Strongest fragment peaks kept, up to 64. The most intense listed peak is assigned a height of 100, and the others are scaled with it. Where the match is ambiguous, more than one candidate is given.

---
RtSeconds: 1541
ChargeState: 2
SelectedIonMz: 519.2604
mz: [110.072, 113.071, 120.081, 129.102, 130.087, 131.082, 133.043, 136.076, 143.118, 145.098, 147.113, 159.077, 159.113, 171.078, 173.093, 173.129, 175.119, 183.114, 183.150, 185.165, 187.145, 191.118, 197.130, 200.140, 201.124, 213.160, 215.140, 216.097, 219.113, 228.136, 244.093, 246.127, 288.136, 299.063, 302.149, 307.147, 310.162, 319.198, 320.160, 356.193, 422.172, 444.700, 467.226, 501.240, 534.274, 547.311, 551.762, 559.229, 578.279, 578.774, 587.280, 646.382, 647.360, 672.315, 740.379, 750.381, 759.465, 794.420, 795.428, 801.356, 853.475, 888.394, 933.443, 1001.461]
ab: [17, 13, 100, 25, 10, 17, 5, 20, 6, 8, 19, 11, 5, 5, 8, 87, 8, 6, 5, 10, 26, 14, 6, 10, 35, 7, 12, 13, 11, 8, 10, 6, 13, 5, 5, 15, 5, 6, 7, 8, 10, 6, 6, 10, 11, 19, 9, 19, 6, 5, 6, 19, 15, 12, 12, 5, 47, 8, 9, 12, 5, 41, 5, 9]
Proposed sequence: NEFINIC[Carbamidomethyl]K, very strong
Modifications: carbamidomethylation on C7; Molecular formula: C45H72N12O14S; Theoretical neutral mass: 1036.5012 Da; Backbone bonds with an ion: 5 of 7; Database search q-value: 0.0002; Order not shown by the fragments: N1-E2, N5-I6
Identified fragments: 120.081 -> imm F, 129.102 -> y1-H2O, 147.113 -> y1, 647.360 -> y5, 307.147 -> y2, 216.097 -> a2, 534.274 -> y4, 130.087 -> y1-NH3, 244.093 -> b2, 795.428 -> y6+i, 794.420 -> y6, 133.043 -> imm C(cam)

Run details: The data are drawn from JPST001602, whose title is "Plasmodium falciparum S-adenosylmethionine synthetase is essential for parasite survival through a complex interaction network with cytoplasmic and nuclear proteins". Digested with trypsin. Fragment ions were generated by HCD.